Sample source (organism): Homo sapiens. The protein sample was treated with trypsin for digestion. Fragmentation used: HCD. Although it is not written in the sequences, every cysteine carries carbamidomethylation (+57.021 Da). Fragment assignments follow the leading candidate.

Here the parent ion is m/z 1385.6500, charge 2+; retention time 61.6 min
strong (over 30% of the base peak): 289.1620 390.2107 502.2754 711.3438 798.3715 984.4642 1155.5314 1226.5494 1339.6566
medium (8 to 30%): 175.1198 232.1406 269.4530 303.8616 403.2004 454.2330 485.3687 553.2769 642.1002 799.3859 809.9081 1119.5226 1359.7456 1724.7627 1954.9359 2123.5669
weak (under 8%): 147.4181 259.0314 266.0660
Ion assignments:
m/z 1155.5314: y(11)
m/z 1226.5494: y(12)
m/z 798.3715: y(8)
m/z 1339.6566: y(13)
m/z 711.3438: y(7)
m/z 289.1620: y(3)
m/z 390.2107: y(4)
m/z 984.4642: y(9)
m/z 502.2754: b(5)
m/z 553.2769: y(5)
m/z 799.3859: b(8)-NH3
m/z 403.2004: int LSAM
m/z 232.1406: y(2)
m/z 175.1198: y(1)
Best hit: VLSAMINSNDDN(+0.98)GVLAGNWSGTYTGGR, probability 55% / VLSAMINSN(+0.98)DDNGVLAGNWSGTYTGGR, probability 15% / VLSAMIN(+0.98)SNDDNGVLAGNWSGTYTGGR, probability 15%
Protein: Protein-glutamine gamma-glutamyltransferase E (TGM3, Q08188)